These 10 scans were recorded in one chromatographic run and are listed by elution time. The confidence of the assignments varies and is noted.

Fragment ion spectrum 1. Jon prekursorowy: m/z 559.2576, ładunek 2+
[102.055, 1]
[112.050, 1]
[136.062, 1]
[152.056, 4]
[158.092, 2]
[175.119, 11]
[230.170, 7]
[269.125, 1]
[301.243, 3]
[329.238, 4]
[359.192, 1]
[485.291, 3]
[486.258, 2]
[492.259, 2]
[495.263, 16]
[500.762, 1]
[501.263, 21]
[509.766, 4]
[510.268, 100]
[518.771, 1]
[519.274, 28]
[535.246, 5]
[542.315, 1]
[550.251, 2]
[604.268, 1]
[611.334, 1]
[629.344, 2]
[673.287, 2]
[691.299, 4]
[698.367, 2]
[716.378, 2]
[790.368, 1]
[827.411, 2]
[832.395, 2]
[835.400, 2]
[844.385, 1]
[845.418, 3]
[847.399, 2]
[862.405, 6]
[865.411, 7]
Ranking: {"[TMT6plex]-VSS[Phospho]GSSER": "75%", "[TMT6plex]-VS[Phospho]SGSSER": "20%"}
Positional isomers that this scan does not fully resolve.
Peak labels (top candidate):
| m/z | ion |
|---|---|
| 175.119 | y1 |
| 535.246 | y5 |
| 329.238 | b1 |
| 158.092 | y1-NH3 |
| 604.268 | y6-H3PO4 |
| 691.299 | y7-H3PO4 |
| 485.291 | b3-H3PO4 |
| 542.315 | b4-H3PO4 |
| 629.344 | b5-H3PO4 |
| 716.378 | b6-H3PO4 |
| 845.418 | b7-H3PO4 |
| 301.243 | a1 |
| 510.268 | precursor-H3PO4++ |
| 550.251 | precursor-H2O++ |
| 102.055 | immonium E |
| 230.170 | intact tag |

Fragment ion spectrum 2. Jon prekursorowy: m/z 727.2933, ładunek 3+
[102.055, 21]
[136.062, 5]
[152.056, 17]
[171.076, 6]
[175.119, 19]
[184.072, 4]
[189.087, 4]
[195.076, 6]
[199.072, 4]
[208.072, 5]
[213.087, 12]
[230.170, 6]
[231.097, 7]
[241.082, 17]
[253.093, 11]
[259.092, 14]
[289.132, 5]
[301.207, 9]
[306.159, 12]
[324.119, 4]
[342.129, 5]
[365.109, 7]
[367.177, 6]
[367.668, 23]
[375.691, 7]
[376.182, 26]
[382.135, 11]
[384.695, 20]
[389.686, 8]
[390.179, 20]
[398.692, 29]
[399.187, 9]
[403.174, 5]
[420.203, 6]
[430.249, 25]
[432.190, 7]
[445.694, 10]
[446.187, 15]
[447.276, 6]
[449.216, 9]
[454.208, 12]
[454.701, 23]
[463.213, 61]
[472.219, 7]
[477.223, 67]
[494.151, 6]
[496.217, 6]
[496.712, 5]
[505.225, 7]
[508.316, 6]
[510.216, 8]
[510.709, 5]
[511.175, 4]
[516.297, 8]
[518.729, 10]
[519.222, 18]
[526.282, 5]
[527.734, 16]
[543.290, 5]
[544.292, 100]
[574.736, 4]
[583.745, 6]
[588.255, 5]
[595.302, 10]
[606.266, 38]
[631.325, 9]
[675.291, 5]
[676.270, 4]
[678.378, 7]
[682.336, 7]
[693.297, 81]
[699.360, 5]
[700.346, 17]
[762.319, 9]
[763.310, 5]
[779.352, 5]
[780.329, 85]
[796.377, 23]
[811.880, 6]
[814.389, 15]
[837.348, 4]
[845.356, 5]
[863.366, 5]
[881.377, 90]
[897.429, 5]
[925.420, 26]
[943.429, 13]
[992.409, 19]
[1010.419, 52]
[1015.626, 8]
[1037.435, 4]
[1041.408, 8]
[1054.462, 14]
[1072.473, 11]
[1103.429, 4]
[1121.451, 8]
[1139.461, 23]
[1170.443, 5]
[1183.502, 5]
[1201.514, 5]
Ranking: {"[TMT6plex]-AENSS[Phospho]NEEETSSEGNMR": "95%", "[TMT6plex]-AENS[Phospho]SNEEETSSEGNMR": "5%"}
Positional isomers that this scan does not fully resolve.
Peak labels (top candidate):
| m/z | ion |
|---|---|
| 175.119 | y1 |
| 306.159 | y2 |
| 420.203 | y3 |
| 477.223 | y4 |
| 606.266 | y5 |
| 693.297 | y6 |
| 780.329 | y7 |
| 881.377 | y8 |
| 1010.419 | y9 |
| 1139.461 | y10 |
| 301.207 | b1 |
| 430.249 | b2 |
| 544.292 | b3 |
| 631.325 | b4 |
| 1041.408 | b7 |
| 1170.443 | b8 |
| 289.132 | y2-NH3 |
| 403.174 | y3-NH3 |
| 588.255 | y5-H2O |
| 675.291 | y6-H2O |
| 676.270 | y6-NH3 |
| 762.319 | y7-H2O |
| 763.310 | y7-NH3 |
| 863.366 | y8-H2O |
| 432.190 | y8-H2O++ |
| 992.409 | y9-H2O |
| 496.712 | y9-H2O++ |
| 1121.451 | y10-H2O |
| 526.282 | b3-H2O |
| 700.346 | b5-H3PO4 |
| 814.389 | b6-H3PO4 |
| 943.429 | b7-H3PO4 |
| 1072.473 | b8-H3PO4 |
| 1201.514 | b9-H3PO4 |
| 516.297 | a3 |
| 171.076 | internal TS-H2O |
| 189.087 | internal TS |
| 213.087 | internal ET-H2O |
| 231.097 | internal ET |
| 241.082 | internal EE-H2O |
| 259.092 | internal EE |
| 102.055 | immonium E |
| 230.170 | intact tag |

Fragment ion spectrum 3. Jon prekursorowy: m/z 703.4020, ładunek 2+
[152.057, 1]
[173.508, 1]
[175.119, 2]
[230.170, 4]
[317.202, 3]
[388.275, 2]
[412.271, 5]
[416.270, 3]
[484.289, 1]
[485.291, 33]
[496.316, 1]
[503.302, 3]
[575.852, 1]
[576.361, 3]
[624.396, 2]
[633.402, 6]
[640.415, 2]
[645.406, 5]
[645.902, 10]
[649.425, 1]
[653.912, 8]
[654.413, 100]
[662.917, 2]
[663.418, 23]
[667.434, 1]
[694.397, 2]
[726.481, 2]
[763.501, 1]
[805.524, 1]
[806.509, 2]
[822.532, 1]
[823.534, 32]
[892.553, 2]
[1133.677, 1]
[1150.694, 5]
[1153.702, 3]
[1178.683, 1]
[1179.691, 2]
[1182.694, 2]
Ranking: {"[TMT6plex]-SVS[Phospho]PPPK[TMT6plex]R": "95%"}
Peak labels:
| m/z | ion |
|---|---|
| 175.119 | y1 |
| 726.481 | y4 |
| 823.534 | y5 |
| 412.271 | y5++ |
| 317.202 | b1 |
| 416.270 | b2 |
| 806.509 | y5-NH3 |
| 892.553 | y6-H3PO4 |
| 496.316 | y7-H3PO4++ |
| 485.291 | b3-H3PO4 |
| 388.275 | a2 |
| 654.413 | precursor-H3PO4++ |
| 694.397 | precursor-H2O++ |
| 649.425 | internal PPPK[TMT6plex] |
| 230.170 | intact tag |

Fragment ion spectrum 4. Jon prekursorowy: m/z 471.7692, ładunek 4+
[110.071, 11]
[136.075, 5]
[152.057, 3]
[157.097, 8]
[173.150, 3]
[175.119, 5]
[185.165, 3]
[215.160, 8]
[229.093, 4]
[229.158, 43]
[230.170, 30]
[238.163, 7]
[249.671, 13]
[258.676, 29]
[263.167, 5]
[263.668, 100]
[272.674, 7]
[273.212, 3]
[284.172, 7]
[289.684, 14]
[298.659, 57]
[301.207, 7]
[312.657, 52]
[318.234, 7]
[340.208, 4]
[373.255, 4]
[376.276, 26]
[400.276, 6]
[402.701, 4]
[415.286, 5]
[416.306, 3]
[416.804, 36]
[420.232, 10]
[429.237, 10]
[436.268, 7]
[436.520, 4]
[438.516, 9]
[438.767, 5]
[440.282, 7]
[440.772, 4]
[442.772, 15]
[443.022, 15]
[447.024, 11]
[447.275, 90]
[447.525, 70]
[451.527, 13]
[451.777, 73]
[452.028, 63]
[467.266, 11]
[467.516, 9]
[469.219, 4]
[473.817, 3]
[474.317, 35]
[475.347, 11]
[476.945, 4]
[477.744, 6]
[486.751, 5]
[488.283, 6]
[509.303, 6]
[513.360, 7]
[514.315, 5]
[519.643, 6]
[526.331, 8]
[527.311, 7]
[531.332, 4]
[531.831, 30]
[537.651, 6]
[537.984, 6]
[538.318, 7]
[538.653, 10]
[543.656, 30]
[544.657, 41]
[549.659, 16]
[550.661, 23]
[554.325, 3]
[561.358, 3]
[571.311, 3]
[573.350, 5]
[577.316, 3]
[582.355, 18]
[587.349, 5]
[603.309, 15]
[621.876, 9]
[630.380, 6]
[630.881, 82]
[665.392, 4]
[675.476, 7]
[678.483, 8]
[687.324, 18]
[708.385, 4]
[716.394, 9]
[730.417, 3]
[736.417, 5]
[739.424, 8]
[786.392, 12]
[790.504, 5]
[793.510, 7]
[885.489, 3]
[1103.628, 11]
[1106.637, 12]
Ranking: {"[TMT6plex]-ARS[Phospho]PTDDK[TMT6plex]VK[TMT6plex]": "98%"}
Peak labels:
| m/z | ion |
|---|---|
| 376.276 | y1 |
| 475.347 | y2 |
| 416.804 | y3++ |
| 474.317 | y4++ |
| 531.831 | y5++ |
| 582.355 | y6++ |
| 630.881 | y7++ |
| 301.207 | b1 |
| 229.158 | b2++ |
| 312.657 | b3++ |
| 469.219 | b6++ |
| 573.350 | y6-H2O++ |
| 621.876 | y7-H2O++ |
| 665.392 | y8-H3PO4++ |
| 440.282 | b2-NH3 |
| 526.331 | b3-H3PO4 |
| 263.668 | b3-H3PO4++ |
| 402.701 | b5-H2O++ |
| 420.232 | b6-H3PO4++ |
| 477.744 | b7-H3PO4++ |
| 273.212 | a1 |
| 447.275 | precursor-H3PO4++++ |
| 467.266 | precursor-H2O++++ |
| 467.516 | precursor-NH3++++ |
| 885.489 | internal PTDDK[TMT6plex]V |
| 230.170 | intact tag |
| 447.525 | precursor-H3PO4++++ isotope |

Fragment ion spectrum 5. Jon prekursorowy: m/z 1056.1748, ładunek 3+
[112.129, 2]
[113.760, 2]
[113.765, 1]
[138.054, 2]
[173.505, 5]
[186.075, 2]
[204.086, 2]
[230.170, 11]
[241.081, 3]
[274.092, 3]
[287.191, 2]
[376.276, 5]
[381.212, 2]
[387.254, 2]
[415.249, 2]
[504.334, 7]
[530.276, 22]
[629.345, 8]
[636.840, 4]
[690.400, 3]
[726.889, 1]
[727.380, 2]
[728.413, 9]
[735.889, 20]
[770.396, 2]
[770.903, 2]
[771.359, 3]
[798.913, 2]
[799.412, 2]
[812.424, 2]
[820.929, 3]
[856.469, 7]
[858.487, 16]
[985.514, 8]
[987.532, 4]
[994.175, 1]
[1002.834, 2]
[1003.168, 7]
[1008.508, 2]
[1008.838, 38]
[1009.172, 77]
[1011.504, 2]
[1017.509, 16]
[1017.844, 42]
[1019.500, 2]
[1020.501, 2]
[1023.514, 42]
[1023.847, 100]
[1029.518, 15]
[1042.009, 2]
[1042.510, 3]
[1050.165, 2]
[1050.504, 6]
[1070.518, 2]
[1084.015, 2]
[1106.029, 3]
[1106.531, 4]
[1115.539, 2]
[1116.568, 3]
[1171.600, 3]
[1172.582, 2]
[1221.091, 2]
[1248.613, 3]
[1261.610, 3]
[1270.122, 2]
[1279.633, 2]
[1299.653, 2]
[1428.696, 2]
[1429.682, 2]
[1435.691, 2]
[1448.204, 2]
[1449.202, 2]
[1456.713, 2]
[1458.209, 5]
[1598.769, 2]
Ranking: {"[TMT6plex]-GQDVVQEWQETS[Phospho]PTREEPAGEQK[TMT6plex]": "95%"}
Peak labels:
| m/z | ion |
|---|---|
| 376.276 | y1 |
| 504.334 | y2 |
| 690.400 | y4 |
| 858.487 | y6 |
| 987.532 | y7 |
| 1116.568 | y8 |
| 636.840 | y9++ |
| 735.889 | y11++ |
| 287.191 | b1 |
| 415.249 | b2 |
| 530.276 | b3 |
| 629.345 | b4 |
| 728.413 | b5 |
| 856.469 | b6 |
| 985.514 | b7 |
| 1171.600 | b8 |
| 1299.653 | b9 |
| 1428.696 | b10 |
| 726.889 | y11-H2O++ |
| 727.380 | y11-NH3++ |
| 770.396 | y12-H3PO4++ |
| 820.929 | y13-H3PO4++ |
| 1042.510 | y16-H3PO4++ |
| 1270.122 | y20-H3PO4++ |
| 1598.769 | b12-H3PO4 |
| 1106.029 | b17-H3PO4++ |
| 387.254 | a2 |
| 1023.514 | precursor-H3PO4+++ |
| 1050.165 | precursor-H2O+++ |
| 1050.504 | precursor-NH3+++ |
| 230.170 | intact tag |
| 770.903 | y12-H3PO4++ isotope |
| 1023.847 | precursor-H3PO4+++ isotope |
| 1106.531 | b17-H3PO4++ isotope |

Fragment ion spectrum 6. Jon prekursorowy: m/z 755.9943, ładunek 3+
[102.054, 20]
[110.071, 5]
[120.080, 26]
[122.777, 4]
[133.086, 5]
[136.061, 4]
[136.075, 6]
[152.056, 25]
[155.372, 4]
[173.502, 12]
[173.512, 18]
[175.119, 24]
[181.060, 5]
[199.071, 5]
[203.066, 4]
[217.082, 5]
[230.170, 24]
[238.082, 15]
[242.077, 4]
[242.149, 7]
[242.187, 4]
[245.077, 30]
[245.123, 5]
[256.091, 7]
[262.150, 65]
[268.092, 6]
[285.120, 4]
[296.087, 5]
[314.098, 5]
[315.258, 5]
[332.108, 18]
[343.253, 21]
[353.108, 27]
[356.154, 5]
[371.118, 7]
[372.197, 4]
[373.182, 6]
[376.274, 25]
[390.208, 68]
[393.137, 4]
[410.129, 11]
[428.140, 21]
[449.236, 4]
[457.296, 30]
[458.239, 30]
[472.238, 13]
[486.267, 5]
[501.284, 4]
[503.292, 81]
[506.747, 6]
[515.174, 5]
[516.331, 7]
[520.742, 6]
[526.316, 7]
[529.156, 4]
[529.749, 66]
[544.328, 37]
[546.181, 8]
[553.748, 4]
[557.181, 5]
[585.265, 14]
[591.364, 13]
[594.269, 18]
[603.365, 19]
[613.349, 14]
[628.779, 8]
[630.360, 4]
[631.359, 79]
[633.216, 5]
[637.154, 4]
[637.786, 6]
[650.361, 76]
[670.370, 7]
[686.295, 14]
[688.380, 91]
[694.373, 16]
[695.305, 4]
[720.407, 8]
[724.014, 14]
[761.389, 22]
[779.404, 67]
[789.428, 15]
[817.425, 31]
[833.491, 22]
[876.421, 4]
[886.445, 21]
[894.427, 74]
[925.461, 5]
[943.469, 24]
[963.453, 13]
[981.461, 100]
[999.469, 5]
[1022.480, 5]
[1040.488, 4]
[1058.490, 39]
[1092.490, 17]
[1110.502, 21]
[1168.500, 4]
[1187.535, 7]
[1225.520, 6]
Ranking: {"[TMT6plex]-INSSGES[Phospho]GDESDEFLQSR": "99%"}
Peak labels:
| m/z | ion |
|---|---|
| 175.119 | y1 |
| 262.150 | y2 |
| 390.208 | y3 |
| 503.292 | y4 |
| 650.361 | y5 |
| 779.404 | y6 |
| 894.427 | y7 |
| 981.461 | y8 |
| 1110.502 | y9 |
| 1225.520 | y10 |
| 343.253 | b1 |
| 457.296 | b2 |
| 544.328 | b3 |
| 631.359 | b4 |
| 688.380 | b5 |
| 817.425 | b6 |
| 245.123 | y2-NH3 |
| 372.197 | y3-H2O |
| 373.182 | y3-NH3 |
| 486.267 | y4-NH3 |
| 761.389 | y6-H2O |
| 876.421 | y7-H2O |
| 963.453 | y8-H2O |
| 1092.490 | y9-H2O |
| 526.316 | b3-H2O |
| 613.349 | b4-H2O |
| 670.370 | b5-H2O |
| 886.445 | b7-H3PO4 |
| 943.469 | b8-H3PO4 |
| 1058.490 | b9-H3PO4 |
| 1187.535 | b10-H3PO4 |
| 315.258 | a1 |
| 516.331 | a3 |
| 603.365 | a4 |
| 789.428 | a6 |
| 199.071 | internal ES-H2O |
| 203.066 | internal SD |
| 217.082 | internal ES |
| 242.149 | internal LQ |
| 245.077 | internal DE |
| 314.098 | internal DES-H2O |
| 332.108 | internal DES |
| 102.054 | immonium E |
| 120.080 | immonium F |
| 230.170 | intact tag |

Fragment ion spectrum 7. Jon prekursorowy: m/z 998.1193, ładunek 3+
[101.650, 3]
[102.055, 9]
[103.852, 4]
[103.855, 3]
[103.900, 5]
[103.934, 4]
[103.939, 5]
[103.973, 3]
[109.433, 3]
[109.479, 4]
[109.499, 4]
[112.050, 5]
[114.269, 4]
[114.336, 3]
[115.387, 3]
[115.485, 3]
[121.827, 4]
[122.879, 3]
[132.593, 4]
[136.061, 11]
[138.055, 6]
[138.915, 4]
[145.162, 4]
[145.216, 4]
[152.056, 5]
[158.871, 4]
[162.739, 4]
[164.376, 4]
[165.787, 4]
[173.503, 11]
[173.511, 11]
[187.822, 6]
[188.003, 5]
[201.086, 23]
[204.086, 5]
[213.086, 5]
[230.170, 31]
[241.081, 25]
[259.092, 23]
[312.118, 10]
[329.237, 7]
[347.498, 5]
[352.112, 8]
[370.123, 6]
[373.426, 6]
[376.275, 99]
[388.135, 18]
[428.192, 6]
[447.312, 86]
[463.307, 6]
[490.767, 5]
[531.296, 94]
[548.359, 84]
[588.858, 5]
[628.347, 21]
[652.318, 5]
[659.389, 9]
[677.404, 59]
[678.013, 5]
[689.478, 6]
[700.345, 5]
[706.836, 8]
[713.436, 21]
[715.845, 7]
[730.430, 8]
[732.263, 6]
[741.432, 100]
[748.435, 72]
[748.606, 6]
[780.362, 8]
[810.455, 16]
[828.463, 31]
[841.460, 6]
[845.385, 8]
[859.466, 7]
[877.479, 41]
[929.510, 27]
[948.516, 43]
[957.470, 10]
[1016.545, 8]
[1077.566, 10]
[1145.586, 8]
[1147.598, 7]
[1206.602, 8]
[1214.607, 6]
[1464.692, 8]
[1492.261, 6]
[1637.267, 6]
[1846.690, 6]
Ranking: {"[TMT6plex]-VSDPISTSES[Phospho]SEEEEEAEAETAK[TMT6plex]": "70%", "[TMT6plex]-VSDPISTSESS[Phospho]EEEEEAEAETAK[TMT6plex]": "30%"}
Positional isomers that this scan does not fully resolve.
Peak labels (top candidate):
| m/z | ion |
|---|---|
| 376.275 | y1 |
| 447.312 | y2 |
| 548.359 | y3 |
| 677.404 | y4 |
| 748.435 | y5 |
| 877.479 | y6 |
| 948.516 | y7 |
| 1077.566 | y8 |
| 1206.602 | y9 |
| 1464.692 | y11 |
| 329.237 | b1 |
| 531.296 | b3 |
| 628.347 | b4 |
| 741.432 | b5 |
| 828.463 | b6 |
| 929.510 | b7 |
| 1016.545 | b8 |
| 1145.586 | b9 |
| 659.389 | y4-H2O |
| 730.430 | y5-H2O |
| 859.466 | y6-H2O |
| 810.455 | b6-H2O |
| 1214.607 | b10-H3PO4 |
| 713.436 | a5 |
| 201.086 | internal EA |
| 213.086 | internal DP |
| 241.081 | internal EE-H2O |
| 259.092 | internal EE |
| 370.123 | internal EEE-H2O |
| 388.135 | internal EEE |
| 102.055 | immonium E |
| 230.170 | intact tag |

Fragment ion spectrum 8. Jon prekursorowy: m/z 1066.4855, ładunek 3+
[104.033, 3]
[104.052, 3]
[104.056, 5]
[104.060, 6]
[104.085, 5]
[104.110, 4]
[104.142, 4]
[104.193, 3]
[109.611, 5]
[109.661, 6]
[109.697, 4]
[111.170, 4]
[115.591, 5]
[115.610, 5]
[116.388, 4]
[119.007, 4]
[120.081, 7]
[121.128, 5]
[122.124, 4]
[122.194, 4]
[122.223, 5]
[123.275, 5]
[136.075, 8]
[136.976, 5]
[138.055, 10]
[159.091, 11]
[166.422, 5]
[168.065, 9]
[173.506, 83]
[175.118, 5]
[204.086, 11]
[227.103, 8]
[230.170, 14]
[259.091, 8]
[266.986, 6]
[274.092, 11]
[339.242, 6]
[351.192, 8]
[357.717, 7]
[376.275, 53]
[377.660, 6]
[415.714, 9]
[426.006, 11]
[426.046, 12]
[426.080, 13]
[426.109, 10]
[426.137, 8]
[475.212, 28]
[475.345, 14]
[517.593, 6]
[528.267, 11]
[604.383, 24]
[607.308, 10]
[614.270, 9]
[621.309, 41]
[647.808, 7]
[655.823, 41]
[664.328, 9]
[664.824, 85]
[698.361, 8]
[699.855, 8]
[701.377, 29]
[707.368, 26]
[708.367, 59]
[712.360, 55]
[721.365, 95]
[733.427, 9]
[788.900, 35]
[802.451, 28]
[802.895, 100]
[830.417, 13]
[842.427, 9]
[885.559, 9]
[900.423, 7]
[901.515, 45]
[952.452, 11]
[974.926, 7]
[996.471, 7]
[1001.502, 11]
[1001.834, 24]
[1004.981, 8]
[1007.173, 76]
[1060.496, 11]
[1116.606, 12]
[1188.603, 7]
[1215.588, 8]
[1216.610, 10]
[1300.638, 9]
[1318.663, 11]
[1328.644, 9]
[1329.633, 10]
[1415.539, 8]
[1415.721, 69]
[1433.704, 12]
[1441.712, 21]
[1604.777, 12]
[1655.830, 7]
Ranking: {"[TMT6plex]-ERADEPQWSLYPS[Phospho]DSQVS[Phospho]EEVK[TMT6plex]": "40%", "[TMT6plex]-ERADEPQWSLY[Phospho]PSDSQVS[Phospho]EEVK[TMT6plex]": "35%", "[TMT6plex]-ERADEPQWSLYPSDS[Phospho]QVS[Phospho]EEVK[TMT6plex]": "20%"}
Positional isomers that this scan does not fully resolve.
Peak labels (top candidate):
| m/z | ion |
|---|---|
| 376.275 | y1 |
| 475.345 | y2 |
| 604.383 | y3 |
| 733.427 | y4 |
| 900.423 | y5 |
| 701.377 | b4 |
| 351.192 | b4++ |
| 830.417 | b5 |
| 415.714 | b5++ |
| 528.267 | b7++ |
| 621.309 | b8++ |
| 1328.644 | b9 |
| 664.824 | b9++ |
| 1441.712 | b10 |
| 721.365 | b10++ |
| 1604.777 | b11 |
| 802.895 | b11++ |
| 802.451 | y5-H3PO4 |
| 901.515 | y6-H3PO4 |
| 1116.606 | y8-H3PO4 |
| 655.823 | b9-H2O++ |
| 712.360 | b10-H2O++ |
| 842.427 | b12-H2O++ |
| 1300.638 | a9 |
| 227.103 | internal EP |
| 259.091 | internal EE |
| 136.075 | immonium Y |
| 159.091 | immonium W |
| 230.170 | intact tag |

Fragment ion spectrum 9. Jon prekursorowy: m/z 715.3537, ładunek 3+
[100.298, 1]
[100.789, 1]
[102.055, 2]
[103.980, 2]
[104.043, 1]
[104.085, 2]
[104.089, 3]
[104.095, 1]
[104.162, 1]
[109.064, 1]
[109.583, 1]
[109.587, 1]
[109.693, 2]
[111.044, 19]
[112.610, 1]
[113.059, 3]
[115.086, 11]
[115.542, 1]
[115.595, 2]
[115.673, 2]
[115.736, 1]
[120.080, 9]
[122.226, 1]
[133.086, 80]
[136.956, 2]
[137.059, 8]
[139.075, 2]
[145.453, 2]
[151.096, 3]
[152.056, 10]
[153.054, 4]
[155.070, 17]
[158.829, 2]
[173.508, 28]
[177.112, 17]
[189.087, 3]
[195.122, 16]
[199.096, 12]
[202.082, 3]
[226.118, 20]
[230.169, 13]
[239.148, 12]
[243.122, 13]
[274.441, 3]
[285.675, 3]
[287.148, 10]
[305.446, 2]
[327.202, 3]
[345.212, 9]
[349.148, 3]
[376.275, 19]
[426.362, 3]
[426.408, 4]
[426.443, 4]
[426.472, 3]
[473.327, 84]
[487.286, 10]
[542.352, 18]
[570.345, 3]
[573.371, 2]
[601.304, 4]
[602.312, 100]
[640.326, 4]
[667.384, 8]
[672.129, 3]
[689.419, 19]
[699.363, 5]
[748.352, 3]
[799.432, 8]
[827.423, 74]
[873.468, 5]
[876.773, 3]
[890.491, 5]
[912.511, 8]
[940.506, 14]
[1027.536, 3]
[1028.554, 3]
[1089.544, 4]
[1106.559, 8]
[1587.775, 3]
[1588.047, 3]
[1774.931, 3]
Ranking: {"[TMT6plex]-WADPQISESNFS[Phospho]PK[TMT6plex]": "99%"}
Peak labels:
| m/z | ion |
|---|---|
| 376.275 | y1 |
| 473.327 | y2 |
| 640.326 | y3 |
| 487.286 | b2 |
| 602.312 | b3 |
| 699.363 | b4 |
| 827.423 | b5 |
| 940.506 | b6 |
| 1027.536 | b7 |
| 542.352 | y3-H3PO4 |
| 689.419 | y4-H3PO4 |
| 345.212 | y4-H3PO4++ |
| 890.491 | y6-H3PO4 |
| 1106.559 | y8-H3PO4 |
| 799.432 | a5 |
| 912.511 | a6 |
| 202.082 | internal SN |
| 226.118 | internal PQ |
| 349.148 | internal SNF |
| 102.055 | immonium E |
| 120.080 | immonium F |
| 230.169 | intact tag |

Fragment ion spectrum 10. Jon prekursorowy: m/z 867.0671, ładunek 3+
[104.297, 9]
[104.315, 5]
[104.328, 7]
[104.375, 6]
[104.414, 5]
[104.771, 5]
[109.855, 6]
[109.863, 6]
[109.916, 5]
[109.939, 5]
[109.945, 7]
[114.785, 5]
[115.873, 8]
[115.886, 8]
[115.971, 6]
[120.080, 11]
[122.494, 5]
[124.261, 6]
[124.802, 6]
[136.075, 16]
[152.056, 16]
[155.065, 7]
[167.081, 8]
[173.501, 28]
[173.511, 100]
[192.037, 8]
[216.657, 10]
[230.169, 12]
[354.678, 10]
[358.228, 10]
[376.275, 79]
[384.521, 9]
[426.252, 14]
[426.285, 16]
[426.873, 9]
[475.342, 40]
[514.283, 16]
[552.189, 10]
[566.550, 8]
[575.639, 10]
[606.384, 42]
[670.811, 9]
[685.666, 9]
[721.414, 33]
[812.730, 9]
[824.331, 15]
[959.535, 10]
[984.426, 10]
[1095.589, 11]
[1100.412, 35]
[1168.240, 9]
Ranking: {"[TMT6plex]-GASS[Phospho]PDM[Oxidation]EPSYGGGLFDMVK[TMT6plex]": "75%", "[TMT6plex]-GAS[Phospho]SPDM[Oxidation]EPSYGGGLFDMVK[TMT6plex]": "15%"}
Positional isomers that this scan does not fully resolve.
Peak labels (top candidate):
| m/z | ion |
|---|---|
| 376.275 | y1 |
| 475.342 | y2 |
| 606.384 | y3 |
| 721.414 | y4 |
| 1095.589 | y8 |
| 358.228 | b2 |
| 824.331 | b6 |
| 1100.412 | b8 |
| 514.283 | b4-H3PO4 |
| 120.080 | immonium F |
| 136.075 | immonium Y |
| 230.169 | intact tag |

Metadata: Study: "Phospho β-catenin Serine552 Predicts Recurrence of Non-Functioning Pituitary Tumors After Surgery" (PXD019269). Sample source (organism): Homo sapiens. SDS lysis of frozen tumour tissue, pooling per subgroup, trypsin digestion, TMT 4-plex labelling, basic pH RP fractionation into 12 fractions, TiO2 phosphopeptide enrichment; nanoLC-MS/MS on Orbitrap Fusion/Velos, HCD, data-dependent. Sample conditions: material: pituitary tumour tissue; clinical group: non-functioning pituitary tumour; extract: TiO2 phosphopeptide enrichment; tmt channels: non-invasive/non-recurrent (126), invasive (127, 129), recurrent (130); fraction: bRPLC fraction 5. Protein digestion was performed with trypsin. Fragment ions were generated by HCD.